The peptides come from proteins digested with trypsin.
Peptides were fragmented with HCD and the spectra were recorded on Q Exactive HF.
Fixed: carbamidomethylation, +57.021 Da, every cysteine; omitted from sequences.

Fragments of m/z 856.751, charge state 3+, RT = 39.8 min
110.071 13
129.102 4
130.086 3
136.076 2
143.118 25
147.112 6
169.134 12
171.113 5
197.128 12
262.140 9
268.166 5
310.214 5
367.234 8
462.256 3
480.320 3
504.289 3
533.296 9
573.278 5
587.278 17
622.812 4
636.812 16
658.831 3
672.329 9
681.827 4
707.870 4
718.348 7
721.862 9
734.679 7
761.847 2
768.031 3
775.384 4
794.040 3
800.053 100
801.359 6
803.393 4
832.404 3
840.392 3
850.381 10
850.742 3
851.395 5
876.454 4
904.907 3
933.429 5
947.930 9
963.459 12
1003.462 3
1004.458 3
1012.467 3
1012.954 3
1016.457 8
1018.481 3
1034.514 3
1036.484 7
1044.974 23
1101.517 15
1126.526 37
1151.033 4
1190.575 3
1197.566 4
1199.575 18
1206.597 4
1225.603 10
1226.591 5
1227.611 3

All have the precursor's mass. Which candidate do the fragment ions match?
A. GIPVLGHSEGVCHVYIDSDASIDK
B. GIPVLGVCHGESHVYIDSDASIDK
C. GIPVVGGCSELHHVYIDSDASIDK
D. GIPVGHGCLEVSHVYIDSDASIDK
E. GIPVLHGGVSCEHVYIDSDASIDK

Answer A: GIPVLGHSEGVCHVYIDSDASIDK. Counting the matched b and y ions gives 25 for A, 23 for B, 20 for C, 21 for D and 23 for E.

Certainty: very strong, 99%
Fragment annotation:
mz,ion
110.071,imm(H)
129.102,y1-18
130.086,y1-17
136.076,imm(Y)
143.118,a2
147.112,y1
169.134,int. PV-28
171.113,b2
197.128,int. PV
262.140,y2
268.166,b3
310.214,int. IPV
367.234,b4
462.256,y4
480.320,b5
533.296,y5
672.329,b13^2
681.827,y12^2
721.862,b14^2
761.847,y13^2
800.053,y22^3
803.393,b15^2
850.381,y8
850.742,p-18^3
947.930,y17^2
963.459,y9
1016.457,y18^2
1018.481,b19^2
1044.974,y19^2
1101.517,y20^2
1126.526,y10
1151.033,y21^2
1190.575,y22-18^2
1199.575,y22^2
1206.597,b12
1225.603,y11